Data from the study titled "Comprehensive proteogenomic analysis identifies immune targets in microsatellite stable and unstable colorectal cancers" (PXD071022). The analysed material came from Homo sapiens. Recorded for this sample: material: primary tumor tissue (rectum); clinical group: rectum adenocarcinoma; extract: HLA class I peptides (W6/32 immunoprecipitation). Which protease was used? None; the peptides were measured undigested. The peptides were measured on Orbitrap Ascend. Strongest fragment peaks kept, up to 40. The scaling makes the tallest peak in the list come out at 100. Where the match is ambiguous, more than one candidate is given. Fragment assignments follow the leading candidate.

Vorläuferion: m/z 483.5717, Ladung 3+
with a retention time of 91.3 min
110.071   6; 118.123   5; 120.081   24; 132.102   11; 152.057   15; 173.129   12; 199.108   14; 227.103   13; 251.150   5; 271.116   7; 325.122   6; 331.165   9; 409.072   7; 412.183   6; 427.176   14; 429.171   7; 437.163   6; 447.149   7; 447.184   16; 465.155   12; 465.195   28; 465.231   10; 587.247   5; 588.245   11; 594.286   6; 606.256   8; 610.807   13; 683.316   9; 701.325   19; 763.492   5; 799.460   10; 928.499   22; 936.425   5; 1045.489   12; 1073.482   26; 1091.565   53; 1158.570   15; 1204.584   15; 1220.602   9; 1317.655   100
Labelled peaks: 132.102 -> y1 | 799.460 -> y6 | 928.499 -> y7 | 1091.565 -> y8 | 1220.602 -> y9 | 610.807 -> y9++ | 1317.655 -> y10 | 199.108 -> internal PE-CO | 227.103 -> internal PE | 251.150 -> internal HL | 110.071 -> imm. H | 120.081 -> imm. F
Shortlist:
1. MPEYENFRHLL (0.99)
Modified residues: none; Elemental formula: C66H97N17O18S; Calculated monoisotopic mass: 1447.6918 Da; Intensity explained: 48%; Bonds covered: 6 of 10; Protein: Protein transport protein Sec23A (SEC23A, Q15436); Residues: 675-685; Protein's organism: Homo sapiens; Residues the ladder does not order: N6-L10